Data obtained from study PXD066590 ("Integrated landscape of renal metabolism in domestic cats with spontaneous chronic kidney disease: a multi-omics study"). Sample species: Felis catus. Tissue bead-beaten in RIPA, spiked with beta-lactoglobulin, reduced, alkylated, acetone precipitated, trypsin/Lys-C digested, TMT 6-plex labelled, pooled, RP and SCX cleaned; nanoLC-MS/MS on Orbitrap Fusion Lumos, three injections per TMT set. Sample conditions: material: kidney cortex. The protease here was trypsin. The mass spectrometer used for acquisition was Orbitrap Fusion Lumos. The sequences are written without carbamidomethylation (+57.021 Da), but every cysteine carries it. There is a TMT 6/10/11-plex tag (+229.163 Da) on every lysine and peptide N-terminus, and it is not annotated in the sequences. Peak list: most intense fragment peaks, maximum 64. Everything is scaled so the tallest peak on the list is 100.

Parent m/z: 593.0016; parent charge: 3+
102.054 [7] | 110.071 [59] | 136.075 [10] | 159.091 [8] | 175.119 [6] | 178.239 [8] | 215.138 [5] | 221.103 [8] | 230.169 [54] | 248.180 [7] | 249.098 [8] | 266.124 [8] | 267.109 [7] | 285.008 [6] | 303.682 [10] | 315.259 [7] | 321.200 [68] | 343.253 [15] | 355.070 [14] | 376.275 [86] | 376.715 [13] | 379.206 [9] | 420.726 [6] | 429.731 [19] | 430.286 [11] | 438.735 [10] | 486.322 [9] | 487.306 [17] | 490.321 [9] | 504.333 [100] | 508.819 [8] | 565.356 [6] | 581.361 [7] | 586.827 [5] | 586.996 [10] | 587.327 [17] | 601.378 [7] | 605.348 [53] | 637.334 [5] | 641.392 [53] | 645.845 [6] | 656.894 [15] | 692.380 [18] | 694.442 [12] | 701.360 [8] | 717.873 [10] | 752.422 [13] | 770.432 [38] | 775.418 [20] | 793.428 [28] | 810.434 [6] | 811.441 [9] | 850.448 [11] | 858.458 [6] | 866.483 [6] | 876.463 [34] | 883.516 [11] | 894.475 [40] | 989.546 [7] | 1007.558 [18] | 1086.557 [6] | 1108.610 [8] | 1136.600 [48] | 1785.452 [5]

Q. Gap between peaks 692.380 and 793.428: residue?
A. Taking the difference yields 101.048, in agreement with threonine (T), residue mass 101.048.

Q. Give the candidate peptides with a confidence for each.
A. LFDSTTLEHQK, probability 99%

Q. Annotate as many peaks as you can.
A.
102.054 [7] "imm E" | 110.071 [59] "imm H" | 136.075 [10] "none" | 159.091 [8] "none" | 175.119 [6] "none" | 178.239 [8] "none" | 215.138 [5] "internal TL" | 221.103 [8] "none" | 230.169 [54] "tag ion" | 248.180 [7] "none" | 249.098 [8] "internal EH-H2O" | 266.124 [8] "internal HQ" | 267.109 [7] "internal EH" | 285.008 [6] "none" | 303.682 [10] "none" | 315.259 [7] "a1" | 321.200 [68] "y3²⁺" | 343.253 [15] "b1" | 355.070 [14] "none" | 376.275 [86] "y1" | 376.715 [13] "y4-H2O²⁺" | 379.206 [9] "none" | 420.726 [6] "none" | 429.731 [19] "none" | 430.286 [11] "none" | 438.735 [10] "none" | 486.322 [9] "y2-H2O" | 487.306 [17] "y2-NH3" | 490.321 [9] "b2" | 504.333 [100] "y2" | 508.819 [8] "none" | 565.356 [6] "none" | 581.361 [7] "none" | 586.827 [5] "y8²⁺" | 586.996 [10] "prec-H2O³⁺" | 587.327 [17] "prec-NH3³⁺" | 601.378 [7] "none" | 605.348 [53] "b3" | 637.334 [5] "b9²⁺" | 641.392 [53] "y3" | 645.845 [6] "none" | 656.894 [15] "none" | 692.380 [18] "b4" | 694.442 [12] "none" | 701.360 [8] "b10²⁺" | 717.873 [10] "y10²⁺" | 752.422 [13] "y4-H2O" | 770.432 [38] "y4" | 775.418 [20] "b5-H2O" | 793.428 [28] "b5" | 810.434 [6] "none" | 811.441 [9] "none" | 850.448 [11] "none" | 858.458 [6] "none" | 866.483 [6] "y5-NH3" | 876.463 [34] "b6-H2O" | 883.516 [11] "y5" | 894.475 [40] "b6" | 989.546 [7] "b7-H2O" | 1007.558 [18] "b7" | 1086.557 [6] "none" | 1108.610 [8] "a8" | 1136.600 [48] "b8" | 1785.452 [5] "none"